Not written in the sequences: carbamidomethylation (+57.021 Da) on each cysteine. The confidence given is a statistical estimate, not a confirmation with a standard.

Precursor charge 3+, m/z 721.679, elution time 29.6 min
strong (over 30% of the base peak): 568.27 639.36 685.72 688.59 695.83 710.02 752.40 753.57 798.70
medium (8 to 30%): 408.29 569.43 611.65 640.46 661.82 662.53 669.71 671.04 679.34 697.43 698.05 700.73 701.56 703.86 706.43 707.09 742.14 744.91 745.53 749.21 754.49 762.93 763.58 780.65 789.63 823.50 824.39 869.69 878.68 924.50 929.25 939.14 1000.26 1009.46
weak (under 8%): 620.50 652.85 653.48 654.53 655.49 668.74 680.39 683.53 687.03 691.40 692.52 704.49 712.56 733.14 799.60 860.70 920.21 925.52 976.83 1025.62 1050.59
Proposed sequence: LAHGLADDMLTTTALACTCK
Confidence: 99%
Modifications: only the fixed ones; Chemical formula: C89H151N25O31S3; Calculated mass: 2162.0170 Da; Intensity explained: 53%; Order not shown by the fragments: L1-D8, M9-T13, C19-K20
Interpreted peaks: 408.29 is y3; 568.27 is y4; 639.36 is y5; 752.40 is y6; 823.50 is y7; 685.72 is y12++; 671.04 is b13++; 706.43 is b14++; 762.93 is b15++; 798.70 is b16++; 878.68 is b17++; 929.25 is b18++; 697.43 is b14-H2O++; 789.63 is b16-H2O++; 869.69 is b17-H2O++; 1000.26 is b19-H2O++; 924.50 is y8 or b9; 569.43 is y4 13C; 640.46 is y5 13C; 753.57 is y6 13C; 824.39 is y7 13C

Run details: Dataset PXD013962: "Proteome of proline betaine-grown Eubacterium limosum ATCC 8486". The sample was sourced from Eubacterium limosum. Digestion was done with trypsin. Measured on Orbitrap Fusion. MS2 resolution: low (0.5 m/z tolerance).